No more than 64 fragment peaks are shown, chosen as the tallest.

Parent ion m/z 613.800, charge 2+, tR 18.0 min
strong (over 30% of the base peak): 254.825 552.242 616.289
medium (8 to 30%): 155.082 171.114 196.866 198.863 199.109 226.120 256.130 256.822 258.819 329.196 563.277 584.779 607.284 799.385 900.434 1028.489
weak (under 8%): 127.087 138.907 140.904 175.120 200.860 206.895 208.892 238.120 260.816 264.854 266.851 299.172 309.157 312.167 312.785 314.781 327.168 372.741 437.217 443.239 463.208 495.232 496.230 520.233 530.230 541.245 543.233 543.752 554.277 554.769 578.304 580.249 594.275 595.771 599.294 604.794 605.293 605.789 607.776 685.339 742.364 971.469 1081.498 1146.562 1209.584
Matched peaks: 175.120 [y1], 329.196 [y3], 443.239 [y4], 685.339 [y6], 742.364 [y7], 799.385 [y8], 900.434 [y9], 971.469 [y10], 1028.489 [y11], 563.277 [y12++], 199.109 [b2], 256.130 [b3], 327.168 [b4], 312.167 [y3-NH3], 554.277 [y5-NH3], 554.769 [y12-NH3++], 238.120 [b3-H2O], 309.157 [b4-H2O], 171.114 [a2], 299.172 [a4], 604.794 [prec-H2O++], 605.293 [prec-NH3++], 226.120 [int. PGA]
Shortlist:
#1 TPGATGGNQNPGR (99%)
Chemical formula: C48H79N19O19
Calculated mass: 1225.5800 Da
Intensity explained: 31%
Backbone bonds with an ion: 10 of 12
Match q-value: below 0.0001
Protein: Large ribosomal subunit protein uL3m (CAALFM_CR00490WA, A0A1D8PRP6)
Protein positions: 213-225
Measured neutral mass: 1225.585 Da
Order not fixed by the main ion series: N8-Q9, P11-G12

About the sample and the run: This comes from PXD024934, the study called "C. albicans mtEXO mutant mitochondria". The specimen is from Candida albicans. Sample conditions: material: isolated mitochondria; extract: FASP trypsin digest. Digestion was done with trypsin. The instrument was LTQ Orbitrap Elite, and the fragmentation method was HCD.